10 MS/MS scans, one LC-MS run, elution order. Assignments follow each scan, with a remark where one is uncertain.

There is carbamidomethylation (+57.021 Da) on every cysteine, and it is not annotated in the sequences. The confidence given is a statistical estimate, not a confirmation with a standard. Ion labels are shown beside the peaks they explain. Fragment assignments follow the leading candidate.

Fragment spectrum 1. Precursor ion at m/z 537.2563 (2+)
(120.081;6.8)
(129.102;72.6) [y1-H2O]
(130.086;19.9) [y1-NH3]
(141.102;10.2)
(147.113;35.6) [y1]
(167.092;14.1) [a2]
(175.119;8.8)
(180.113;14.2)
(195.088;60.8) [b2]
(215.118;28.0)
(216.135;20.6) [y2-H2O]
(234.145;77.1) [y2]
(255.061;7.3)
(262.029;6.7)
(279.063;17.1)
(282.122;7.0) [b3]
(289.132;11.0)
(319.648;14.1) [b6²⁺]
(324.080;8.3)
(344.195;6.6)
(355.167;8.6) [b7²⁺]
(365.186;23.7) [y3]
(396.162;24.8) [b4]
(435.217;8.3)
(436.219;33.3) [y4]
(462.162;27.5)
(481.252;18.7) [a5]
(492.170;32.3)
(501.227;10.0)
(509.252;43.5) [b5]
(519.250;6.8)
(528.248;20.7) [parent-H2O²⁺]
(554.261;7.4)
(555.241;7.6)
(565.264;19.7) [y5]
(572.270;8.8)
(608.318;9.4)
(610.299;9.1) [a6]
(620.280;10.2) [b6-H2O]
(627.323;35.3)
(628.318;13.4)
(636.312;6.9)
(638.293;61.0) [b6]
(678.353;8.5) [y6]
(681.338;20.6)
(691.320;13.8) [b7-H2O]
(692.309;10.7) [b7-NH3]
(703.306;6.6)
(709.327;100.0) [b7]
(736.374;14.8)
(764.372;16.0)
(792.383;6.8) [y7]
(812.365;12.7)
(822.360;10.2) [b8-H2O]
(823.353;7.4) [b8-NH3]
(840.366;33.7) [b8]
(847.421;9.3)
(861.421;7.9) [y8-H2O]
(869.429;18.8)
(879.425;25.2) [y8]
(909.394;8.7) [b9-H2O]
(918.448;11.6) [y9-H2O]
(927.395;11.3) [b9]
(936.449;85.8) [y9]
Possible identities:
* HGSNIEAMSK - very strong, 99%
Matched intensity: 70%

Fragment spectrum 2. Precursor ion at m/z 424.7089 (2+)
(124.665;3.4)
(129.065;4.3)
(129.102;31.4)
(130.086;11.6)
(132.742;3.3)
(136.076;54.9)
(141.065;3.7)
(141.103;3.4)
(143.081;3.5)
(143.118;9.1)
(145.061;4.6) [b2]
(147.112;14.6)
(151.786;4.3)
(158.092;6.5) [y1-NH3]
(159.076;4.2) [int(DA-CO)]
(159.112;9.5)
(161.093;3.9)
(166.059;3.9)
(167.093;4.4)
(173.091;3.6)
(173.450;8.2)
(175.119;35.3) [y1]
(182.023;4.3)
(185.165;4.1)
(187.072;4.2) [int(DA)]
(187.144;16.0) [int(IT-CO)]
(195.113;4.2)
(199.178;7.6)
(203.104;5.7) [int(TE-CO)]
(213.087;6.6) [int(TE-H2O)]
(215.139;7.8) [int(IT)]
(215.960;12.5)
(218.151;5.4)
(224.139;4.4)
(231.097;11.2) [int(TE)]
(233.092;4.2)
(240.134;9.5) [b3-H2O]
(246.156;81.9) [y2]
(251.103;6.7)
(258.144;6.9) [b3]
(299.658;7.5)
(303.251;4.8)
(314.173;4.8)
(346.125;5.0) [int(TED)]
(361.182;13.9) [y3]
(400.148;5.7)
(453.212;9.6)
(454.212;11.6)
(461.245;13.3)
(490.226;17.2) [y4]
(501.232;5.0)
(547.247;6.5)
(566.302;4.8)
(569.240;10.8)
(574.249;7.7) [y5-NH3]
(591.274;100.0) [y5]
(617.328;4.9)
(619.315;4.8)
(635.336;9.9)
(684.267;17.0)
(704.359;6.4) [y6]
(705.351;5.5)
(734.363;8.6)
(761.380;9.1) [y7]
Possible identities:
* SGITEDAR - very strong, 99%
Matched intensity: 49%

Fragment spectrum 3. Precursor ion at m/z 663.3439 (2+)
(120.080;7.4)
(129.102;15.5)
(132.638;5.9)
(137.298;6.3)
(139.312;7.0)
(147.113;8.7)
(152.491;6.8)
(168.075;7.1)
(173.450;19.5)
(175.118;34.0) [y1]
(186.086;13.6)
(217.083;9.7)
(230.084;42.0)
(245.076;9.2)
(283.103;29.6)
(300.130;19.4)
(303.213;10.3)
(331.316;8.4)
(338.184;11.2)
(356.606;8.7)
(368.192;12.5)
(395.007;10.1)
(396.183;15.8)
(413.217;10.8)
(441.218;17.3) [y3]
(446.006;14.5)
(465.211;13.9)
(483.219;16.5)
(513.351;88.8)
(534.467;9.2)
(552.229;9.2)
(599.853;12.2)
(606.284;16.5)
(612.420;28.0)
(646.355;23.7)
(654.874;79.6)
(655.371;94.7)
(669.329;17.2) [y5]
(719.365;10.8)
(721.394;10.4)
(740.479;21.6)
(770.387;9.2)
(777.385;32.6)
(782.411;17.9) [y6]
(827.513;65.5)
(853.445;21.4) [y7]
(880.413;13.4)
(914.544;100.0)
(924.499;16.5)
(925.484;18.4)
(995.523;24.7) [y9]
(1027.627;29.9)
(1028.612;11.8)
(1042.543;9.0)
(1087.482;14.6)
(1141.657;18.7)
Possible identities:
* TTQAAAIIDHER - strong, 90%
Matched intensity: 11%

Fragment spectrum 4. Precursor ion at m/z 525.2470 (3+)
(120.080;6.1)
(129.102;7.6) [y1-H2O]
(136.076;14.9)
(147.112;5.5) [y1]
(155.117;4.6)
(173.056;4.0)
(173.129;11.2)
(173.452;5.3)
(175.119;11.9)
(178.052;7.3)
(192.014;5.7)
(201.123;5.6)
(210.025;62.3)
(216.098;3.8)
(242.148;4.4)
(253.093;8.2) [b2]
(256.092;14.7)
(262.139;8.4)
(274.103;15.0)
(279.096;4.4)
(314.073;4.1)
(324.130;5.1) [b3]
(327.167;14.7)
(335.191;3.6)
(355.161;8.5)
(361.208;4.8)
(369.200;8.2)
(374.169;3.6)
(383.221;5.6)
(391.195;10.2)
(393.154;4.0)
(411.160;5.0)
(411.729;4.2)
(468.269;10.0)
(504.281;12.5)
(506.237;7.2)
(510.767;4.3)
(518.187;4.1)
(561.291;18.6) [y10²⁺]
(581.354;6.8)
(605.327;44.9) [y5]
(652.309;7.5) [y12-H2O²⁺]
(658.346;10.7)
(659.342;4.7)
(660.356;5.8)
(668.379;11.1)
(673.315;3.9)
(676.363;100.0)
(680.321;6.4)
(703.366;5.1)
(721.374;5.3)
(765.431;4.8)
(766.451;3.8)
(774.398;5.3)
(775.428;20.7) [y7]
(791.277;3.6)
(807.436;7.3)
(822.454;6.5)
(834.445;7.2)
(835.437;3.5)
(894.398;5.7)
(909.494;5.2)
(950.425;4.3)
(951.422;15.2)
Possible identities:
* DHAEM(+15.99)QAAVDSKQK - moderate, 65%
Probable co-eluting peptide: GDTVATLSER, 2+, precursor 524.77. Ions: b2 173.056, y1 175.119, b3 274.103, y3 391.195, y4 504.281, y6 676.363

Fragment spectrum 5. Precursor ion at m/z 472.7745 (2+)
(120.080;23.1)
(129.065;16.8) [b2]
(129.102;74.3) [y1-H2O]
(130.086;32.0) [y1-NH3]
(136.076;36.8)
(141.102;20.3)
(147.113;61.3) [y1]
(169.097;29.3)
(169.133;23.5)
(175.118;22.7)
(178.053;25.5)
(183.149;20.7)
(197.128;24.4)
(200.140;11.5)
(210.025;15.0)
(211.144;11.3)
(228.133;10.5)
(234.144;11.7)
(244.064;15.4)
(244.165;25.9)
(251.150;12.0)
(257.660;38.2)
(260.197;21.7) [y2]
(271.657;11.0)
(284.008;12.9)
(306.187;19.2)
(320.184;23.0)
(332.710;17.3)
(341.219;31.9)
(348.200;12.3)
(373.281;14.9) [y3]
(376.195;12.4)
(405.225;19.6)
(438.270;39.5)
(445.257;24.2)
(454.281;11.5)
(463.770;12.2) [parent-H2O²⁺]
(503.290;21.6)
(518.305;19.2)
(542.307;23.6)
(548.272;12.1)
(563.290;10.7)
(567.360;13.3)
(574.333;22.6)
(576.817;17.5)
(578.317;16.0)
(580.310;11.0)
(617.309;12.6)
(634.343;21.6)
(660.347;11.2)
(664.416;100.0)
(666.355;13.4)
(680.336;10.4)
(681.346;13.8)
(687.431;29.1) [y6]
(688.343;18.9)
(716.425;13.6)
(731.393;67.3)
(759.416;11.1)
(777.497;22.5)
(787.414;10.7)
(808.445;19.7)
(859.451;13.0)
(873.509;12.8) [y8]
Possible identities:
* AGEQSVLLK - strong, 90%
Matched intensity: 19%

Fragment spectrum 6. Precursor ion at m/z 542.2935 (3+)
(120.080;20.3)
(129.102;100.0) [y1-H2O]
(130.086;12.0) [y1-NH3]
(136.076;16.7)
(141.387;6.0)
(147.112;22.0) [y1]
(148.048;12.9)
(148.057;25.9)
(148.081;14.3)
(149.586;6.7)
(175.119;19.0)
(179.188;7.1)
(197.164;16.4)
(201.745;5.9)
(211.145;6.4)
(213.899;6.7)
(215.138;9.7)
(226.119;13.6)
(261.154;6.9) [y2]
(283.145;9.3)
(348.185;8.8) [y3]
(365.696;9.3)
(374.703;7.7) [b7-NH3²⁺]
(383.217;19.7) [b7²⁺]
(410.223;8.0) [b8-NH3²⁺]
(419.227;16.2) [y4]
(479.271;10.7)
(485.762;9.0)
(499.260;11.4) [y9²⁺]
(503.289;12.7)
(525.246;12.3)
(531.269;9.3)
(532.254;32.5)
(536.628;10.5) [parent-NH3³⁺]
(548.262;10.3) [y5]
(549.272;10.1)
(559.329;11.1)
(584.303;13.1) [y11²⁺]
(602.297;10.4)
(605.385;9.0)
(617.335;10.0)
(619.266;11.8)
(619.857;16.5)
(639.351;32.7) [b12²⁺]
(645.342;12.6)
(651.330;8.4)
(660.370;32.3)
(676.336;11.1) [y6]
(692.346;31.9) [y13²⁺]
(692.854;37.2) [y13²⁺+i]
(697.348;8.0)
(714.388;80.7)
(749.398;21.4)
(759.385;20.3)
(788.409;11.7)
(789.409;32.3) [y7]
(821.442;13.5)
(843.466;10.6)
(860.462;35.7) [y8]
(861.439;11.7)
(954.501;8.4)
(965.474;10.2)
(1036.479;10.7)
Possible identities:
* KITDGLHALQEASNK - very strong, 99%
Matched intensity: 40%

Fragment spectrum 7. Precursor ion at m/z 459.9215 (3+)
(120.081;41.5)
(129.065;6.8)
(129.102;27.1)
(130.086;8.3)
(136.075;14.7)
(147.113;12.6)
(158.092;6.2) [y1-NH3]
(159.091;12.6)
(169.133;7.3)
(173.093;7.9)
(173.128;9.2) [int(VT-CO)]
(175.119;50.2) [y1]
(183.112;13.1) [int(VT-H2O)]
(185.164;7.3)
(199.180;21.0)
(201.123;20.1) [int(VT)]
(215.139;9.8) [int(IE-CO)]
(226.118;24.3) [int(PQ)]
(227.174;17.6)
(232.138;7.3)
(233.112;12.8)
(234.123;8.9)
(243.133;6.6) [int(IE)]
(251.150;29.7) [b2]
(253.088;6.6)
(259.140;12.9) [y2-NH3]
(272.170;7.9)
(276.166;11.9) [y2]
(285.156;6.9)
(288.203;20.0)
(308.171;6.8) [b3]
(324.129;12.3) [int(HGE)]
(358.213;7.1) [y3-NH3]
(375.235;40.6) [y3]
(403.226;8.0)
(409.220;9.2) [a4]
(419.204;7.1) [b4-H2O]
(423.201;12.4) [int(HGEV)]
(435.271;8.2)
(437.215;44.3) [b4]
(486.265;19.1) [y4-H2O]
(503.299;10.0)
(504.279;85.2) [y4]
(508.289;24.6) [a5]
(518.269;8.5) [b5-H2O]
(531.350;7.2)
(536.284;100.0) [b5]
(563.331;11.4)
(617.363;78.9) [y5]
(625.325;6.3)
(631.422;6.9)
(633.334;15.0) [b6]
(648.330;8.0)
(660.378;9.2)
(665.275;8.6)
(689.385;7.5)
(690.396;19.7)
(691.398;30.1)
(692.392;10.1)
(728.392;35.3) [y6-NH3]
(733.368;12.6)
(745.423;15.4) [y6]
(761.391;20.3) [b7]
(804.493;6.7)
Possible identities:
* LHGEVPQIEVTR - very strong, 99%
Matched intensity: 63%

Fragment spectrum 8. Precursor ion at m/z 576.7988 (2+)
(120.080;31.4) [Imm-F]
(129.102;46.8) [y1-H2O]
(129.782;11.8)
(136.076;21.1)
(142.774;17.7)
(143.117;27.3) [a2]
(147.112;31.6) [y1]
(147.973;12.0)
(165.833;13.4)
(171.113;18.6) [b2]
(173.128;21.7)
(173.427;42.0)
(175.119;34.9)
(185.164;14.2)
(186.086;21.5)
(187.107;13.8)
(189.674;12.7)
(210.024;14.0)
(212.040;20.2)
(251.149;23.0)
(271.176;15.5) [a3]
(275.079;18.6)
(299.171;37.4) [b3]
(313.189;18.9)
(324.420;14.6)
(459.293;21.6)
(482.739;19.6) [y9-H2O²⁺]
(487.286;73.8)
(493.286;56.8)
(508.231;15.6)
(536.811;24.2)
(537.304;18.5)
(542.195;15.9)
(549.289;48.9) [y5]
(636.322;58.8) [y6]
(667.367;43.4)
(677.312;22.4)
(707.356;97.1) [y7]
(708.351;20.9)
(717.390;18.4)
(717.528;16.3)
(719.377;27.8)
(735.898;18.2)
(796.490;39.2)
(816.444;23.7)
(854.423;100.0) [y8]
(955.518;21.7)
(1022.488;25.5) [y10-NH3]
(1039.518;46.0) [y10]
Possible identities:
* LGQFASSSLDK - very strong, 99%
Matched intensity: 42%

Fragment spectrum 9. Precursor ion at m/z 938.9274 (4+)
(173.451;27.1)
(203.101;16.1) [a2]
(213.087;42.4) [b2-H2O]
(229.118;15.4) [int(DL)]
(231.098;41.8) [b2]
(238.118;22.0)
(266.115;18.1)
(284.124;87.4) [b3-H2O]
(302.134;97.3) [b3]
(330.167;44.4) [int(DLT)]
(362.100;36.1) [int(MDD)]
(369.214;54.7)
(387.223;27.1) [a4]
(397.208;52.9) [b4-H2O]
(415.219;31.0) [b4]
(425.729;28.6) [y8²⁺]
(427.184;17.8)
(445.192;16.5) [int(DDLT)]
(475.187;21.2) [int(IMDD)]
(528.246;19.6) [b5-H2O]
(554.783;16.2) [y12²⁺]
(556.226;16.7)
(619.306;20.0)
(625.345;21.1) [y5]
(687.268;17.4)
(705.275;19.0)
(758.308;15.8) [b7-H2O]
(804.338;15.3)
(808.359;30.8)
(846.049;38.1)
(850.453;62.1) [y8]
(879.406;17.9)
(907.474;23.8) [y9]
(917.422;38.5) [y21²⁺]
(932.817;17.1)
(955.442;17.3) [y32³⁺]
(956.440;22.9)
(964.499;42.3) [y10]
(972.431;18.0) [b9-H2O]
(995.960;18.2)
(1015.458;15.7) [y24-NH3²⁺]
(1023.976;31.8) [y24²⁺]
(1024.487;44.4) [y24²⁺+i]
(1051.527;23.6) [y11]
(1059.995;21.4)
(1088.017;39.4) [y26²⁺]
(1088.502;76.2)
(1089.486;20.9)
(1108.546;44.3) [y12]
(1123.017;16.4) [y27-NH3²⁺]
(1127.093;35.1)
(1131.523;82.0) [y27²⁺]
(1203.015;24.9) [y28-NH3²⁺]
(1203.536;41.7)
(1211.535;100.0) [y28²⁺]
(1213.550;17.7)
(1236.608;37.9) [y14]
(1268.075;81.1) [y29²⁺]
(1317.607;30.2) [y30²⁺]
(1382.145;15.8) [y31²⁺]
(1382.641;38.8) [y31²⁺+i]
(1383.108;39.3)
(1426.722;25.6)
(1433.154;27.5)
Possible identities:
* ETAIMDDLTEVLCSGAGGVHSGGSGDGAGSGGPGAQNHVK - strong, 90%
Matched intensity: 68%

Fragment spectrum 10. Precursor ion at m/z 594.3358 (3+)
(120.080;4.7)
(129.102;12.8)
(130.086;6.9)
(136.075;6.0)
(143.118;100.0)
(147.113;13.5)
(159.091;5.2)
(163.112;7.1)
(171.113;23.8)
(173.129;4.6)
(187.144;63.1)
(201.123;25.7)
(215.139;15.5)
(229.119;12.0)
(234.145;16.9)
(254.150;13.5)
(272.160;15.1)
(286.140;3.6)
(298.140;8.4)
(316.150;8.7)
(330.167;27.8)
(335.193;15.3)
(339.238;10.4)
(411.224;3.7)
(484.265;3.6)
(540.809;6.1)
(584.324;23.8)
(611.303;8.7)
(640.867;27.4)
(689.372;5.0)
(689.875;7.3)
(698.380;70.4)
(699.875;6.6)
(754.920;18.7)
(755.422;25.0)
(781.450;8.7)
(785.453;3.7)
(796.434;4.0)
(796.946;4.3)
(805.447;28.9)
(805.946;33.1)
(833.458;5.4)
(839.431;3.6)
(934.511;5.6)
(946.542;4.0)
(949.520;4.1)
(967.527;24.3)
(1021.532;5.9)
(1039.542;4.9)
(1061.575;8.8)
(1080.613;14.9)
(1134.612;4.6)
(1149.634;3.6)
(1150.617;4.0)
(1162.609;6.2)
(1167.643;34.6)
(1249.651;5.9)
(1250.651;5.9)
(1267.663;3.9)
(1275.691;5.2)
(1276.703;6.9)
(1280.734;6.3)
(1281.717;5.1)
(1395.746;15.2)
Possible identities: unknown

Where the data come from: The sample under study is from Homo sapiens. Recorded for this sample: strain: HEK293T; material: cells; genotype: 3x-FLAG empty vector; treatment: anti-FLAG pull-down; extract: anti-FLAG immunoprecipitation. The digest was prepared with trypsin. Run on Orbitrap Fusion, fragmented with HCD.